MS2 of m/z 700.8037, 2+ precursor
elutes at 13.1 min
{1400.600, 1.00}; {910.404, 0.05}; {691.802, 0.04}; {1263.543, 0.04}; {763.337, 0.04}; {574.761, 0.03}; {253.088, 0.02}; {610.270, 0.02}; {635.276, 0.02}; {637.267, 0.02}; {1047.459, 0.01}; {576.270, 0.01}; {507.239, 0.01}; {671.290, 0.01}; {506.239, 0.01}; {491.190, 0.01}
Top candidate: HDTHFQEEMAR
Posterior probability: 99%
Other candidates: none close
PTMs: none; Molecular formula: C58H85N19O20S; Calculated mass: 1399.5939 Da; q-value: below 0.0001; Measured neutral mass: 1399.593 Da; Residues the ladder does not order: E8-R11
Peak assignments:
- prec+, 1400.600
- y7+, 910.404
- prec-H2O++, 691.802
- y10+, 1263.543
- y6+, 763.337
- y9++, 574.761
- y5+, 635.276
- y8+, 1047.459
- y4+, 506.239
- b4+, 491.190

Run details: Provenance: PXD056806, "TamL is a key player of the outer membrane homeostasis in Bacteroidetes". This sample is of Flavobacterium johnsoniae origin. The sample: medium: CYE medium. Enzymatic digestion was performed using trypsin. Data were collected on timsTOF Pro.